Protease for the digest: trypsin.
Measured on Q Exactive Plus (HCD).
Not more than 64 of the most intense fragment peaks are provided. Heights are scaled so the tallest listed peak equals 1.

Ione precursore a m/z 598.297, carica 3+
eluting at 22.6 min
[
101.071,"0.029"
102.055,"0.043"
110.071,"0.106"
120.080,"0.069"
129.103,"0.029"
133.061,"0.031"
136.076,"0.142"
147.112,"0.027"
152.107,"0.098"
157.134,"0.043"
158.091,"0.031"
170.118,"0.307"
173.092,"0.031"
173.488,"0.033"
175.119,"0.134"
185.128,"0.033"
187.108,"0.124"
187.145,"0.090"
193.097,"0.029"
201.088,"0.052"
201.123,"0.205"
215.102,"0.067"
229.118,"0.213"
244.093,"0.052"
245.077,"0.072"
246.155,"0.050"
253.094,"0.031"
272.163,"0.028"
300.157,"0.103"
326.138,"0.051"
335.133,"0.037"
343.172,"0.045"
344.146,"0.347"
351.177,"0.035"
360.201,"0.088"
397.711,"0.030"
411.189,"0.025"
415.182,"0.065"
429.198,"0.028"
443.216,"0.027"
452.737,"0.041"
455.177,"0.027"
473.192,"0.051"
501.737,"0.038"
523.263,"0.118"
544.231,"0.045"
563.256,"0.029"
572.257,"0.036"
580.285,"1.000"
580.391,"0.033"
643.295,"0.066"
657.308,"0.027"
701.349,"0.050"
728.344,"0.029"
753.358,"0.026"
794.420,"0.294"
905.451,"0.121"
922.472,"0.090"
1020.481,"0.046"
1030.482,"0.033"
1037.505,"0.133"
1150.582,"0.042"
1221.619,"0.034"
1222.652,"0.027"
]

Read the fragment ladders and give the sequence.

The precursor, m/z 598.297 with charge state 3+, has neutral mass 1791.869 Da.

y series, C-terminal end first, starting from the mass of water plus a proton (19.018):
y1 175.119: +156.101 = R
y2 246.155: +71.036 = A
y3 360.201: +114.046 = N
y4 523.263: +163.062 = Y
y5 580.285: +57.022 = G
y 794.420: +214.135 = a gap that fits L/I + T (order open)
y 922.472: +128.052 = Q
y 1037.505: +115.033 = D
y 1150.582: +113.077 = L/I
y 1221.619: +71.037 = A
Subtracting the last y ion from MH+: 571.26 = a stretch of undetermined residues

Start at 1.007 (a proton) and follow the b series from the N-terminus:
b2 229.118: +228.111 = a gap that fits D + L/I, or E + V, or M + P (order open)
b3 344.146: +115.028 = D
b4 443.216: +99.070 = V
b5 572.257: +129.041 = E
b6 643.295: +71.038 = A

Together the steps give [228.111]DVEALDQ[214.135]GYNAR, with each open stretch written as its mass. Read L as L or I.

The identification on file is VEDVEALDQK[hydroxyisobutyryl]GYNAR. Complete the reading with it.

228.111 Da is VE, whose residues add up to 228.111.
214.135 Da is K[hydroxyisobutyryl], whose residues add up to 214.132.
Calculated mass 1791.864 Da; observed 1791.869 Da.

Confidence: 0.90
Peak annotations: imm. Q at 101.071 | imm. E at 102.055 | imm. Y at 136.076 | internal AL-CO at 157.134 | y1-NH3 at 158.091 | internal EA-CO at 173.092 | y1 at 175.119 | internal AL at 185.128 | internal DV-CO at 187.108 | internal EA at 201.088 | a2 at 201.123 | internal DV at 215.102 | b2 at 229.118 | internal DQ at 244.093 | internal ED at 245.077 | y2 at 246.155 | internal K[hydroxyisobutyryl]G at 272.163 | internal VEA at 300.157 | b3-H2O at 326.138 | internal GYN at 335.133 | y3-NH3 at 343.172 | b3 at 344.146 | y3 at 360.201 | y6++ at 397.711 | internal DVEA at 415.182 | internal EALD at 429.198 | b4 at 443.216 | internal EDVE at 473.192 | y4 at 523.263 | y5-NH3 at 563.256 | b5 at 572.257 | y5 at 580.285 | b6 at 643.295 | y6 at 794.420 | y7-NH3 at 905.451 | y7 at 922.472 | y8-NH3 at 1020.481 | y8 at 1037.505 | y9 at 1150.582 | y10 at 1221.619